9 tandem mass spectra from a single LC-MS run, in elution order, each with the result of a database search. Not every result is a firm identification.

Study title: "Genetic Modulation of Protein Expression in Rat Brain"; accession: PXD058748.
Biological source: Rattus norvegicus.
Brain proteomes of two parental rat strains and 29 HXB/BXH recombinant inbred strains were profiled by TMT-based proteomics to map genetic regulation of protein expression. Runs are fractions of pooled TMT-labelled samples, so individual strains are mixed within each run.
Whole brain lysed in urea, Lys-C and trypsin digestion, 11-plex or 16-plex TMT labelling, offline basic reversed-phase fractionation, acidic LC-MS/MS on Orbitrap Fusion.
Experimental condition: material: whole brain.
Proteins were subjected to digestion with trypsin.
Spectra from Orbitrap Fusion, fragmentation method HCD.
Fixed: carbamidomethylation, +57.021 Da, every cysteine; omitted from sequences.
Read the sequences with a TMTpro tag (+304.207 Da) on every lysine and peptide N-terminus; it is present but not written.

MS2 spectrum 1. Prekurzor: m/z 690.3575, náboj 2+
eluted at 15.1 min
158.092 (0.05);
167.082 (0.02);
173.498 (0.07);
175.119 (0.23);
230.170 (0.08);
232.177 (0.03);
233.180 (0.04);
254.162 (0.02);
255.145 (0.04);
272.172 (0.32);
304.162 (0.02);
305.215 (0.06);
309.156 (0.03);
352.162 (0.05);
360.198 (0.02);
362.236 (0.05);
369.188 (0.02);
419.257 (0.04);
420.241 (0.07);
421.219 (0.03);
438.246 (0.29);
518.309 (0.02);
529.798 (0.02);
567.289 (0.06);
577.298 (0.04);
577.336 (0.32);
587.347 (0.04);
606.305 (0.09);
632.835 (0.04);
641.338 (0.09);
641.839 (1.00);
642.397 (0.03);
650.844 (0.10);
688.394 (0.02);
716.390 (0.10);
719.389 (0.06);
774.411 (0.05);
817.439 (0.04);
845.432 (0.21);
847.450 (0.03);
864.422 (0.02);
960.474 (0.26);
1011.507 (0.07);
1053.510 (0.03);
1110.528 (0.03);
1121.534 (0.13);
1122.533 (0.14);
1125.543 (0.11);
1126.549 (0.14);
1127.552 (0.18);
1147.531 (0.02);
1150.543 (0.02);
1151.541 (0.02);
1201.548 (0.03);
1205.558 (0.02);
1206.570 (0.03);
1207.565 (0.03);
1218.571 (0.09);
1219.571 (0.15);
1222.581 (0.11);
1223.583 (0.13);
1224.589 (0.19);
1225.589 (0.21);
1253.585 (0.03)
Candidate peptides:
1. DGEIQTQER, moderate, 80%
2. none of these, very low, 20%
Labelled peaks:
158.09 → y1-NH3
175.12 → y1
304.16 → y2
305.22 → cleaved tag
420.24 → b1
606.31 → b3
719.39 → b4
774.41 → y6
847.45 → b5
960.47 → y8

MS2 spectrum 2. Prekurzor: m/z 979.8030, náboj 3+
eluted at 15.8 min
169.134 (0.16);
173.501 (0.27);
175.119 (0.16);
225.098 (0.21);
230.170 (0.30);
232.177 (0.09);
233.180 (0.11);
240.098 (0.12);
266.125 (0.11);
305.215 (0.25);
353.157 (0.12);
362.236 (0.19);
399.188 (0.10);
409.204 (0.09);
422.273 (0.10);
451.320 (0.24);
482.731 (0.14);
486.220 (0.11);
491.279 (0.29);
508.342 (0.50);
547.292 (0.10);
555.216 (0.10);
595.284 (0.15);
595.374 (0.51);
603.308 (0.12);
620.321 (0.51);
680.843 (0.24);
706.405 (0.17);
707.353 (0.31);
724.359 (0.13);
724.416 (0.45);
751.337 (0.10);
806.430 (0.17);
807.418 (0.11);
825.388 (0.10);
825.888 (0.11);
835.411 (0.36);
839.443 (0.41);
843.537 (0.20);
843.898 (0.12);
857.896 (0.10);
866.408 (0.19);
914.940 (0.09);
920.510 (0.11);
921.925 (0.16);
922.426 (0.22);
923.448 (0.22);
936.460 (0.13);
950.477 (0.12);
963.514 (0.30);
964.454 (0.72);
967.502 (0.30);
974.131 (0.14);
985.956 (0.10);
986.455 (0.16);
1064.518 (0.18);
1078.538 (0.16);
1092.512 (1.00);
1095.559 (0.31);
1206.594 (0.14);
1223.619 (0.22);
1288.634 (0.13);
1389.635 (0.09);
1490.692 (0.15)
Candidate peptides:
1. GEESQEQPVSDSHQQQDESGK, very high, 99%
Labelled peaks:
225.10 → internal-SH
266.13 → internal-HQ
305.22 → cleaved tag
353.16 → internal-SHQ
362.24 → b1
399.19 → internal-PVSD
451.32 → y1
486.22 → internal-PVSDS
491.28 → b2
508.34 → y2
595.37 → y3
603.31 → y8-H2O 2+
620.32 → b3
680.84 → y9 2+
706.41 → y4-H2O
707.35 → b4
724.36 → y10 2+
724.42 → y4
807.42 → a5
825.39 → y12 2+
825.89 → y12 2+ isotope
835.41 → b5
839.44 → y5
857.90 → b13 2+
866.41 → y13-NH3 2+
914.94 → y14-NH3 2+
921.93 → b14 2+
922.43 → b14 2+ isotope
923.45 → y14 2+
936.46 → a6
950.48 → y6-NH3
964.45 → b6
967.50 → y6
974.13 → prec-NH3 3+
985.96 → b15 2+
986.46 → b15 2+ isotope
1064.52 → a7
1078.54 → y7-NH3
1092.51 → b7
1095.56 → y7
1206.59 → y8-NH3
1223.62 → y8
1288.63 → b9
1490.69 → b11

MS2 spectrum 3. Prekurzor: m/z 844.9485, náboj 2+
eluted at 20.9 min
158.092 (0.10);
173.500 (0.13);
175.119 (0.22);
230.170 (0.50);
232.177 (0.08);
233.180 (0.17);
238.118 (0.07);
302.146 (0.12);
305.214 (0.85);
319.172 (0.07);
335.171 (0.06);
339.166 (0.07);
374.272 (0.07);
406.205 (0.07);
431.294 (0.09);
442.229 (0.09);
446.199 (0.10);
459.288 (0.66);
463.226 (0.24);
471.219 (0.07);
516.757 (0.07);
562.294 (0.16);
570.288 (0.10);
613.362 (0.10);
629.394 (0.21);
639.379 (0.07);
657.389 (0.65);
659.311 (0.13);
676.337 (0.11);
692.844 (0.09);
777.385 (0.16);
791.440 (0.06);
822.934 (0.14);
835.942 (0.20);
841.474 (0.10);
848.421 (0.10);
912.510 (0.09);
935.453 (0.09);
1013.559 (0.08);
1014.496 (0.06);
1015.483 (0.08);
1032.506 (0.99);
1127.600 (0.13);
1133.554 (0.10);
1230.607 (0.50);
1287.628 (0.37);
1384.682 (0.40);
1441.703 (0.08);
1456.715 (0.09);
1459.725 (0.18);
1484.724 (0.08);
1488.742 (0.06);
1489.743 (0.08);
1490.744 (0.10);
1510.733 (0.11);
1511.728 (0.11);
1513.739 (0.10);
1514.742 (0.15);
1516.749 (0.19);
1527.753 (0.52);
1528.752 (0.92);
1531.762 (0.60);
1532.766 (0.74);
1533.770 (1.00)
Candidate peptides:
1. PGPTPSATNVGSSGR, very high, 99%
Labelled peaks:
158.09 → y1-NH3
175.12 → y1
302.15 → y3-NH3
305.21 → cleaved tag
319.17 → y3
374.27 → a1
406.21 → y4
431.29 → a2
446.20 → y5-NH3
459.29 → b2
463.23 → y5
471.22 → internal-PSATN
516.76 → y11 2+
562.29 → y6
570.29 → internal-PSATNV
629.39 → a4
639.38 → b4-H2O
657.39 → b4
659.31 → y7-NH3
676.34 → y7
777.39 → y8
835.94 → prec-H2O 2+
841.47 → b6
848.42 → y9
912.51 → b7
935.45 → y10
1013.56 → b8
1014.50 → y11-H2O
1015.48 → y11-NH3
1032.51 → y11
1127.60 → b9
1133.55 → y12
1230.61 → y13
1287.63 → y14

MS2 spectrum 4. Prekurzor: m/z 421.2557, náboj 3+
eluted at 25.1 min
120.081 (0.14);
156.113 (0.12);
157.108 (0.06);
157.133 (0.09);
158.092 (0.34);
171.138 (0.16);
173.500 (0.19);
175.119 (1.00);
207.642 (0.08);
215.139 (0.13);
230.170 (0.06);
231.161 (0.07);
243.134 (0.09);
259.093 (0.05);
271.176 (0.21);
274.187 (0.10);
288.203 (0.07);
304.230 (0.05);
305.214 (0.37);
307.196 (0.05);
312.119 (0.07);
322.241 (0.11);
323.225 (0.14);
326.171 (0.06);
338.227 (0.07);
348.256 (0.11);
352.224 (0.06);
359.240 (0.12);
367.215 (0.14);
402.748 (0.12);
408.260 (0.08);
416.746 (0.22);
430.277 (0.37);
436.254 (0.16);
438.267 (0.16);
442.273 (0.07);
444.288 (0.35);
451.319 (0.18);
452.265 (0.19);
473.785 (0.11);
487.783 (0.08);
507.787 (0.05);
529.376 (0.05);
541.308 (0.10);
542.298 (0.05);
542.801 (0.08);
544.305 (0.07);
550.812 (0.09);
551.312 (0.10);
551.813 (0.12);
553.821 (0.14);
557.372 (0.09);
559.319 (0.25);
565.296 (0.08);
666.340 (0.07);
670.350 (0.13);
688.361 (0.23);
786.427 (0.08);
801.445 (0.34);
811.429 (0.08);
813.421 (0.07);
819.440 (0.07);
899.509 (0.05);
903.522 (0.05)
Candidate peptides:
1. RLEEAALR, very high, 98%
Labelled peaks:
157.11 → y1-H2O
158.09 → y1-NH3
175.12 → y1
215.14 → internal-LE-CO
231.16 → b1 2+
243.13 → internal-LE
259.09 → internal-EE
271.18 → y2-NH3
288.20 → y2
305.21 → cleaved tag
352.22 → b3 2+
359.24 → y3
416.75 → b4 2+
430.28 → y4
452.27 → b5 2+
487.78 → b6 2+
541.31 → y5-H2O
542.30 → y5-NH3
557.37 → b2-NH3
559.32 → y5
670.35 → y6-H2O
688.36 → y6
801.45 → y7
903.52 → b5

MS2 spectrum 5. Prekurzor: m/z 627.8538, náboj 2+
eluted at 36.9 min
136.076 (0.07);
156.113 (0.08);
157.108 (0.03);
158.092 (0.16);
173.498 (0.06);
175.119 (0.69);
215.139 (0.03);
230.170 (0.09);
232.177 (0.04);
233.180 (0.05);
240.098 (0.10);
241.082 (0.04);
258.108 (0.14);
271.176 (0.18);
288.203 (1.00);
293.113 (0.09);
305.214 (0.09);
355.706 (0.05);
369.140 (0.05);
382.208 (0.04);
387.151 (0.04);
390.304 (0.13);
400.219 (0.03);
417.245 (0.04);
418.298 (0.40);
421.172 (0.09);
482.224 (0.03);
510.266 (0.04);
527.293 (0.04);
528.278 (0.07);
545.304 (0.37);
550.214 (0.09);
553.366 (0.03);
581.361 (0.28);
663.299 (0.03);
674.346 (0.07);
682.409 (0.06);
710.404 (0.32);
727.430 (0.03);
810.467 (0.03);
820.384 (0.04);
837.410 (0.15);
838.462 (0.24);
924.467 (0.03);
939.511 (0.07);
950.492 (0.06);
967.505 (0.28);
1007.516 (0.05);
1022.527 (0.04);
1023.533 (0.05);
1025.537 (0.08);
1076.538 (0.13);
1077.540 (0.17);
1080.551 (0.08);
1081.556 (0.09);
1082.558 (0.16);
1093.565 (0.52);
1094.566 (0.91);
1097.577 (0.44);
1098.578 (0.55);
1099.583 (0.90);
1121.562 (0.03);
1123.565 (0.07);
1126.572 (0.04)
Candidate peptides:
1. LYEQEIR, low, 50%
2. IYQEEIR, very low, 15%
3. none of these, very low, 35%
Labelled peaks for the first candidate:
136.08 → immonium Y
157.11 → y1-H2O
158.09 → y1-NH3
175.12 → y1
240.10 → internal-EQ-H2O
258.11 → internal-EQ
271.18 → y2-NH3
288.20 → y2
293.11 → internal-YE
305.21 → cleaved tag
369.14 → internal-EQE-H2O
387.15 → internal-EQE
390.30 → a1
400.22 → y3-NH3
417.25 → y3
418.30 → b1
421.17 → internal-YEQ
527.29 → y4-H2O
528.28 → y4-NH3
545.30 → y4
550.21 → internal-YEQE
553.37 → a2
581.36 → b2
674.35 → y5
682.41 → a3
710.40 → b3
810.47 → a4
820.38 → y6-NH3
837.41 → y6
838.46 → b4
939.51 → a5
967.51 → b5

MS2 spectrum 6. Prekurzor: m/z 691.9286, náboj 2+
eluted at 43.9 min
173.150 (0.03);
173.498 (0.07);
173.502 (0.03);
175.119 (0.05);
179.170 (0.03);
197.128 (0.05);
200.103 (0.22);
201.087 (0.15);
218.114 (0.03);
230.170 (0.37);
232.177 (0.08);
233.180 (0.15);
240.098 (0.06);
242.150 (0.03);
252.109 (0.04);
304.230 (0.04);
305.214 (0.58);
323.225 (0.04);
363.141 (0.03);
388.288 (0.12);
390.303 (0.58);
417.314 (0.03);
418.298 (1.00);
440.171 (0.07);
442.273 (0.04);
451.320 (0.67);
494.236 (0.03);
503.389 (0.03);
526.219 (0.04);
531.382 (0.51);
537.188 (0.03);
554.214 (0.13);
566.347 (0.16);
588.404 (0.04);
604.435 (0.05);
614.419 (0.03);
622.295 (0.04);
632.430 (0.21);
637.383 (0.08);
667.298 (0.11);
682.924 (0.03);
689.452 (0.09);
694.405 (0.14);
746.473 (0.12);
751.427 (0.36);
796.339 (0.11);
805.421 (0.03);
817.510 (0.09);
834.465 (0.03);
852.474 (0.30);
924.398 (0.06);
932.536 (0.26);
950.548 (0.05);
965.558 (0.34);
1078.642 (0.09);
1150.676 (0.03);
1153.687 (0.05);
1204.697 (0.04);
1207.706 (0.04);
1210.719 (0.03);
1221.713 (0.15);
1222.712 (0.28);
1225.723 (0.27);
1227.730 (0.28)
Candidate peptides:
1. ILTGGADK, very high, 99%
Labelled peaks:
305.21 → cleaved tag
390.30 → a1
418.30 → b1
451.32 → y1
503.39 → a2
531.38 → b2
566.35 → y2
604.44 → a3
614.42 → b3-H2O
632.43 → b3
637.38 → y3
682.92 → prec-H2O 2+
689.45 → b4
694.41 → y4
746.47 → b5
751.43 → y5
817.51 → b6
834.47 → y6-H2O
852.47 → y6
932.54 → b7
965.56 → y7

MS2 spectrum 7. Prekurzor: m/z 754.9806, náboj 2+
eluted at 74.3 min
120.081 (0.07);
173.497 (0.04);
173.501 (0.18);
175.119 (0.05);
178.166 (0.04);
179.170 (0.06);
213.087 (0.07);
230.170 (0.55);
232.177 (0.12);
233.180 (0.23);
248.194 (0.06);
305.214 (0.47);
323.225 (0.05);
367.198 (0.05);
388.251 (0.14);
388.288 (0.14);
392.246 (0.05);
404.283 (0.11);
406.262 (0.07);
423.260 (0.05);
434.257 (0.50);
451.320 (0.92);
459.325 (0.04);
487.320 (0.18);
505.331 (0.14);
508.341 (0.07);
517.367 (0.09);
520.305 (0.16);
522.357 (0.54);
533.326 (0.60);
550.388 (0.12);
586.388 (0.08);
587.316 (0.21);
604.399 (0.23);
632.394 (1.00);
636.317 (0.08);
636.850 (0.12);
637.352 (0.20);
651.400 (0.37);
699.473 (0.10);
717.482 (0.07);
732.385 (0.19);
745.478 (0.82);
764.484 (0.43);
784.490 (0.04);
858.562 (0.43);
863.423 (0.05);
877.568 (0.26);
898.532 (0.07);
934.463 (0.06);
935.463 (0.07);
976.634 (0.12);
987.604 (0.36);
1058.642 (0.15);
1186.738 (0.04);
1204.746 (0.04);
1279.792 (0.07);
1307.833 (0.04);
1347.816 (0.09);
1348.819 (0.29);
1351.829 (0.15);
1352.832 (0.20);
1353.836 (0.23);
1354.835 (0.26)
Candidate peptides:
1. EVVLLEAK, moderate, 70%
2. none of these, very low, 30%
Labelled peaks:
305.21 → cleaved tag
406.26 → a1
434.26 → b1
451.32 → y1
505.33 → a2
522.36 → y2
533.33 → b2
604.40 → a3
632.39 → b3
651.40 → y3
717.48 → a4
745.48 → b4
764.48 → y4
858.56 → b5
877.57 → y5
976.63 → y6
987.60 → b6
1058.64 → b7

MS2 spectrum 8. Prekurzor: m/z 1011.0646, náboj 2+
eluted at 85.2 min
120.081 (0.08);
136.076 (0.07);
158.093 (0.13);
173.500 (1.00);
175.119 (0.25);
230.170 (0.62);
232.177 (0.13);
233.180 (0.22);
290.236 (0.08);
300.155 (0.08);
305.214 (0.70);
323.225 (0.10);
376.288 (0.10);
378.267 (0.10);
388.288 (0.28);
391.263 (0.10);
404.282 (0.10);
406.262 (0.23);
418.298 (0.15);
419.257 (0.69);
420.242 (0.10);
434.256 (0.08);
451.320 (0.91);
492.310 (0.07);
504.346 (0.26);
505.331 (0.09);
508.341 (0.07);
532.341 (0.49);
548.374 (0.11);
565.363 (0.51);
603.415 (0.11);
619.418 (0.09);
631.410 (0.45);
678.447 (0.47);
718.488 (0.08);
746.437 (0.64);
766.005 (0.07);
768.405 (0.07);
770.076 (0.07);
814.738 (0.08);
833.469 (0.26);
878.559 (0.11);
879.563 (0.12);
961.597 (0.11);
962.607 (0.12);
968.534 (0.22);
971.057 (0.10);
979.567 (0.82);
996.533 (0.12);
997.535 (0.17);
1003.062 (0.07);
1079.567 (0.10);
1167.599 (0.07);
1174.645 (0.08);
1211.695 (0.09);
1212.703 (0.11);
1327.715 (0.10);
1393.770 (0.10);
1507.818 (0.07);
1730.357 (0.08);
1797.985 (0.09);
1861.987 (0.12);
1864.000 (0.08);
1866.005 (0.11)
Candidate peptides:
1. NLVDSYM[+15.9949]SIINK, very high, 99%
Labelled peaks:
136.08 → immonium Y
305.21 → cleaved tag
391.26 → a1
419.26 → b1
451.32 → y1
504.35 → a2
532.34 → b2
565.36 → y2
603.42 → a3
631.41 → b3
678.45 → y3
746.44 → b4
833.47 → b5
878.56 → y5
879.56 → y5 isotope
961.60 → y6-CH4SO
962.61 → y6-CH4SO isotope
968.53 → a6
996.53 → b6
1079.57 → b7-CH4SO
1211.70 → y8-CH4SO
1212.70 → y8-CH4SO isotope

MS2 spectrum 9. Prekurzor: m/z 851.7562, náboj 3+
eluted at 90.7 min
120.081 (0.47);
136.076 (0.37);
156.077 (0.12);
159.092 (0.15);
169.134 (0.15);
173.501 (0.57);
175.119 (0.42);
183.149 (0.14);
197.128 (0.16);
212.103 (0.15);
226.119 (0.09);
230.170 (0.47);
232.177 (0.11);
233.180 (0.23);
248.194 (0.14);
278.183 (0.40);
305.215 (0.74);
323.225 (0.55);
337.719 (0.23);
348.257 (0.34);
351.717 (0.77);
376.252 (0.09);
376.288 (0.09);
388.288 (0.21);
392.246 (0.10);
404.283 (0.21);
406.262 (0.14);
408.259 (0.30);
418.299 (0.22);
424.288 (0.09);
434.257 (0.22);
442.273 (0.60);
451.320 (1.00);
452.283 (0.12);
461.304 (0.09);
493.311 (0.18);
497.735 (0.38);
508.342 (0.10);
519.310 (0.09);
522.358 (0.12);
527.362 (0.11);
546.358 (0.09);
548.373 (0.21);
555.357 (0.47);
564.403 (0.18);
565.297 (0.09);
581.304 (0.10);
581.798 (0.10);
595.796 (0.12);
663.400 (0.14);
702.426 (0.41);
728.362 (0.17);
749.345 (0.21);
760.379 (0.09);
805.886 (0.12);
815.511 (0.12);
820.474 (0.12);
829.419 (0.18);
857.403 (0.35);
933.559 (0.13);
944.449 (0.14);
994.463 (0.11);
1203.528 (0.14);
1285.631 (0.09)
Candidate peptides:
1. HLFLLGYSDGSDDTFAAYTR, very high, 99%
Labelled peaks:
120.08 → immonium F
136.08 → immonium Y
175.12 → y1
278.18 → b2 2+
305.22 → cleaved tag
351.72 → b3 2+
408.26 → b4 2+
442.27 → b1
493.31 → b6 2+
527.36 → a2
555.36 → b2
581.30 → y5
702.43 → b3
815.51 → b4
829.42 → y7
944.45 → y8
1203.53 → y11